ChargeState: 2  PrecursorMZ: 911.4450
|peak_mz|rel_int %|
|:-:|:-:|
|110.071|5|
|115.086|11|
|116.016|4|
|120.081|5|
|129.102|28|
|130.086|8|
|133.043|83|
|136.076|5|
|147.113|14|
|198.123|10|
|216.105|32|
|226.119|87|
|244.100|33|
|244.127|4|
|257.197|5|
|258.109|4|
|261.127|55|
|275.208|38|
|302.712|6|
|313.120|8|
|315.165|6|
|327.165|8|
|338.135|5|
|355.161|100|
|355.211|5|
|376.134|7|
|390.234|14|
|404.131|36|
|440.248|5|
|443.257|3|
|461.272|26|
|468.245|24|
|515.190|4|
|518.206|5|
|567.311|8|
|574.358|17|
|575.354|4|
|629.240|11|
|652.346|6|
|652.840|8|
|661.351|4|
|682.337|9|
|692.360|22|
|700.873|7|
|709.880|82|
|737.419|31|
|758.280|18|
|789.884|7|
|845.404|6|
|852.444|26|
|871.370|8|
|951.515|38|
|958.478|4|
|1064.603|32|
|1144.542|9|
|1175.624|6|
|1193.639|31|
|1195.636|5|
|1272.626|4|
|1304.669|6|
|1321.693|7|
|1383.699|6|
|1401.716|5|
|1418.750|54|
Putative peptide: no confident match

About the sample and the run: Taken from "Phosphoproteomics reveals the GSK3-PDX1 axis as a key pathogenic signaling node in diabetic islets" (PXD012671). Species in the dataset: Homo sapiens and Mus musculus. Digestion: trypsin. The instrument was Q Exactive, and the fragmentation method was HCD.